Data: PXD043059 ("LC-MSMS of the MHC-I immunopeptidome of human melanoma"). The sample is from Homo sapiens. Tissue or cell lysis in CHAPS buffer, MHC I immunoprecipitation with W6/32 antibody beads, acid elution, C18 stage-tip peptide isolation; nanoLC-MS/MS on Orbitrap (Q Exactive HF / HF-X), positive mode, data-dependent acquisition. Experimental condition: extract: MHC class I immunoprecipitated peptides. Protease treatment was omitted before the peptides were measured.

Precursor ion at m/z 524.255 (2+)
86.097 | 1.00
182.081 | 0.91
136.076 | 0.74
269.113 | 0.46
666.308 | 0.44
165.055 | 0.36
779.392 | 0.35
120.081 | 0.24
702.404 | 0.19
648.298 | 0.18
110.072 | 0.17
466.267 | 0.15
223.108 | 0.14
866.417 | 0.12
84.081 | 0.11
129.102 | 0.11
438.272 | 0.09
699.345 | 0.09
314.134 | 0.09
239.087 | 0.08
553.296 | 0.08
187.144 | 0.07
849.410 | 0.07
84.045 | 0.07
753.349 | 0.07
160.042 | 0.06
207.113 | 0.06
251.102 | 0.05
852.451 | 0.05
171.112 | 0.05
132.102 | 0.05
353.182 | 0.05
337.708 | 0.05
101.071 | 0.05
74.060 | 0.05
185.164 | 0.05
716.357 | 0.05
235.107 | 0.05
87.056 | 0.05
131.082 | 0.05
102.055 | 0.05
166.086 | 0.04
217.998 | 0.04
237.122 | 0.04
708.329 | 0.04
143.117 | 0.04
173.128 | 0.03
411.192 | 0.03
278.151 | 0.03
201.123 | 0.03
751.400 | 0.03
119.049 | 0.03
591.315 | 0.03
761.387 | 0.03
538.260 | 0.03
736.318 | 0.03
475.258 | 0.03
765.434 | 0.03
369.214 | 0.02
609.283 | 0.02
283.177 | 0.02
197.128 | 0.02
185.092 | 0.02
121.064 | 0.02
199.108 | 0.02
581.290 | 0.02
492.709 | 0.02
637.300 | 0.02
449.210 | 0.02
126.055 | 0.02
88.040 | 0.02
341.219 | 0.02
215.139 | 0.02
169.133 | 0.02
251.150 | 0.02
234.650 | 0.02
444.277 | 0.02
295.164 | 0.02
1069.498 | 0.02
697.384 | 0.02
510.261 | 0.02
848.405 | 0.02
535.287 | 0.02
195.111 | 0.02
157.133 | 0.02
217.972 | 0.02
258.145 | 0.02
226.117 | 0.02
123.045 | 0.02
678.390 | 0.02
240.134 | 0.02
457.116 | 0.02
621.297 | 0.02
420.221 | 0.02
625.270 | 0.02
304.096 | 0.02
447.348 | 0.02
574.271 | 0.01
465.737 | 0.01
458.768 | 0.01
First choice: PTDPPTGLSY [very strong, 99%]
Modified residues: none; Chemical formula: C47H70N10O17; Matched intensity: 60%; Bond coverage: 7 of 9; Taxon: Homo sapiens
Assignments: y1 at 182.081, y2 at 269.113, y8 at 849.410, b2 at 199.108, b3 at 314.134, b4 at 411.192, b6 at 609.283, b7 at 666.308, b8 at 779.392, b9 at 866.417, y2-H2O at 251.102, y7-H2O at 716.357, b7-H2O at 648.298, b8-H2O at 761.387, b9-H2O at 848.405, a2 at 171.112, a6 at 581.290, a8 at 751.400, internal LS-CO at 173.128, internal PP at 195.111, internal LS at 201.123, internal GLS-H2O at 240.134, internal GLS at 258.145, internal PPTG at 353.182, internal PTGL at 369.214, internal PPTGL at 466.267, internal PPTGLS at 553.296, imm(T) at 74.060, imm(L/I) at 86.097, imm(D) at 88.040, imm(Y) at 136.076